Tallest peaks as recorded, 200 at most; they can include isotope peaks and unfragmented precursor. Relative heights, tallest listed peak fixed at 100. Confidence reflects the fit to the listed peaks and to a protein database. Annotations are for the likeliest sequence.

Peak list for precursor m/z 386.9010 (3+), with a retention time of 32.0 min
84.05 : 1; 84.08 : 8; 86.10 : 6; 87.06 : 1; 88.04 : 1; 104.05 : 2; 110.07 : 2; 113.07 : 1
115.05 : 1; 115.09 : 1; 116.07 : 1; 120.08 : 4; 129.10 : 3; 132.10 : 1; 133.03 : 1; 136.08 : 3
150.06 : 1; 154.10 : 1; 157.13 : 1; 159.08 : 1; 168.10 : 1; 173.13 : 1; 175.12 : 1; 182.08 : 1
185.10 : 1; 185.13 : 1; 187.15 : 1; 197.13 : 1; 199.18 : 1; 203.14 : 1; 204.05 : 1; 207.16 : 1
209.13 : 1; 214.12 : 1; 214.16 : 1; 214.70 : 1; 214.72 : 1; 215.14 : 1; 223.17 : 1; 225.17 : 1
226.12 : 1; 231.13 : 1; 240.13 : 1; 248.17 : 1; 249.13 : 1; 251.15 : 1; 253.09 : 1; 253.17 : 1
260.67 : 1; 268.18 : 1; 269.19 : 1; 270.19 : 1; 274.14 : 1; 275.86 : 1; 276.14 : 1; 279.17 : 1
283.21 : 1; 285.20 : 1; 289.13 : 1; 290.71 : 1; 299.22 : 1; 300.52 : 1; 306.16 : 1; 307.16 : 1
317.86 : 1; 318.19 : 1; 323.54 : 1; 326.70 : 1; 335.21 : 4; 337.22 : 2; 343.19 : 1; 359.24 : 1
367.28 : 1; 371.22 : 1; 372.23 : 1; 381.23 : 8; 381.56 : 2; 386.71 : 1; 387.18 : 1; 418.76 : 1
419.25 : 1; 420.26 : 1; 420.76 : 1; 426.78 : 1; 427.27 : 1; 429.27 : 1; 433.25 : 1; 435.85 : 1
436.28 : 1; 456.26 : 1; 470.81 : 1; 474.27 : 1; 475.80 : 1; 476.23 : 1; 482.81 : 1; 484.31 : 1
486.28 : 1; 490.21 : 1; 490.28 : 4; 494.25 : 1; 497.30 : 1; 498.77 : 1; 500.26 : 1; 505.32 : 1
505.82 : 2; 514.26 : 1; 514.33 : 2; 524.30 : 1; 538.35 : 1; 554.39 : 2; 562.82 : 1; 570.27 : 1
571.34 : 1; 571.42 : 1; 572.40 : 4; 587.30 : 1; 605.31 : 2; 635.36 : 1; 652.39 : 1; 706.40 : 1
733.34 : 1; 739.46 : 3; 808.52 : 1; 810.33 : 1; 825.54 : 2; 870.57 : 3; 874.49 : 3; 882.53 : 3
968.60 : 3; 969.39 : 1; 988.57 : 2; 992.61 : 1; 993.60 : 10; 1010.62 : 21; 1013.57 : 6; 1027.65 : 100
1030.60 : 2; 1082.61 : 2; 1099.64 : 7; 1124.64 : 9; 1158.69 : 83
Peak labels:
y1 +M	150.06
y2 +R	306.16
y3 +I	419.25
y4 +A	490.28
y5 +D	605.31
y7 +IR	874.49
y8 +R	1030.60
b2 +KR	285.20
b4 +IR	554.39
b5^2 +D	335.21
b7^2 +AI	427.27
b8^2 +R	505.32
y2-NH3	289.13
y5-H2O	587.30
y8-NH3	1013.57
b2-NH3	268.18
b4-NH3^2	269.19
b5-NH3	652.39
b5-NH3^2	326.70
b7-NH3^2	418.76
b8-NH3	992.61
parent-NH3^3	381.23
parent	1158.69
immonium K-NH3	84.08
immonium L/I	86.10
immonium D	88.04
immonium M	104.05
parent-NH3^3 isotope	381.56
First choice: KRIRDAIRM - 0.90
Modifications: none; Formula: C48H91N19O12S; Theoretical neutral mass: 1157.6815 Da; Precursor error: -0.3 ppm; Matched intensity: 38%; Bonds covered: 7 of 8; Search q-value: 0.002; Protein match: Acetoacetyl-CoA synthetase (AACS, Q86V21); Position in protein: 601-609; Organism: Homo sapiens; Residues the ladder does not order: I3-R4

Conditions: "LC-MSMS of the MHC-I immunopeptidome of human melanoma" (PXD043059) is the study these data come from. Sample species: Homo sapiens. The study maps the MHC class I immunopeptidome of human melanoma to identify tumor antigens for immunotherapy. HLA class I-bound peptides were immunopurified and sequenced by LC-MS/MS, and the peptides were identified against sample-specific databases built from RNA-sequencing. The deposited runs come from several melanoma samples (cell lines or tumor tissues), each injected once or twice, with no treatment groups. Sample details: extract: MHC class I immunoprecipitated peptides. The experiment did not involve protease digestion of the sample. The mass spectrometer was orbitrap.